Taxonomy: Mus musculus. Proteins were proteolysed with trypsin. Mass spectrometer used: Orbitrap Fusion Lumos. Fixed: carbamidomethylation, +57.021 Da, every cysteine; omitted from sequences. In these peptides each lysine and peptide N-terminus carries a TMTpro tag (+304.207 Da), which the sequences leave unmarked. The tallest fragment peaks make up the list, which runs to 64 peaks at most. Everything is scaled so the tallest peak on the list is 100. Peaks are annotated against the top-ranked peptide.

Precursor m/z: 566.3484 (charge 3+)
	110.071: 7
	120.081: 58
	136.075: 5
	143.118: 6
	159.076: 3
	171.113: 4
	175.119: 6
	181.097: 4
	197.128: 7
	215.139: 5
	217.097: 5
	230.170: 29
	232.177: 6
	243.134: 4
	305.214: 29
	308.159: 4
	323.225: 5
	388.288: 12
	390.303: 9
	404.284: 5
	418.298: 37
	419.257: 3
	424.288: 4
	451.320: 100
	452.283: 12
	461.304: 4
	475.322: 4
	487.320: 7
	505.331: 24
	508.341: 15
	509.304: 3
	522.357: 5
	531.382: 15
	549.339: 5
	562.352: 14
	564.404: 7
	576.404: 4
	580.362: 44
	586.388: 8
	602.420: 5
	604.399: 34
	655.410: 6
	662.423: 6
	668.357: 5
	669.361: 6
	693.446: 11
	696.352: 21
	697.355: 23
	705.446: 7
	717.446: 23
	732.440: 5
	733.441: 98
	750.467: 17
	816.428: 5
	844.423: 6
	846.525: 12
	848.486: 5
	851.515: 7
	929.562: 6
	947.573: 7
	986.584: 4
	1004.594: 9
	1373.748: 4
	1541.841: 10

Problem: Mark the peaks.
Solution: y1 at 451.320, y2 at 580.362, y3 at 693.446, y4 at 750.467, y5 at 851.515, b1 at 418.298, b2 at 505.331, b3 at 604.399, b4 at 733.441, b5 at 846.525, b6 at 947.573, b7 at 1004.594, y2-H2O at 562.352, b2-H2O at 487.320, b3-H2O at 586.388, b6-H2O at 929.562, b7-H2O at 986.584, a1 at 390.303, a3 at 576.404, a4 at 705.446, internal-GL-CO at 143.118, internal-TG at 159.076, internal-GL at 171.113, internal-IT-H2O at 197.128, internal-IT at 215.139, internal-EI at 243.134, cleaved tag at 305.214

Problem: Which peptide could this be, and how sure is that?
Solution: LSVEITGLEK
Probability correct: 0.99

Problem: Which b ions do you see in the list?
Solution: b1, b2, b3, b4, b5, b6 and b7.

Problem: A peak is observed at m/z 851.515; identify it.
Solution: It is y5 at m/z 851.515: the last 5 residues (TGLEK), charge 1+.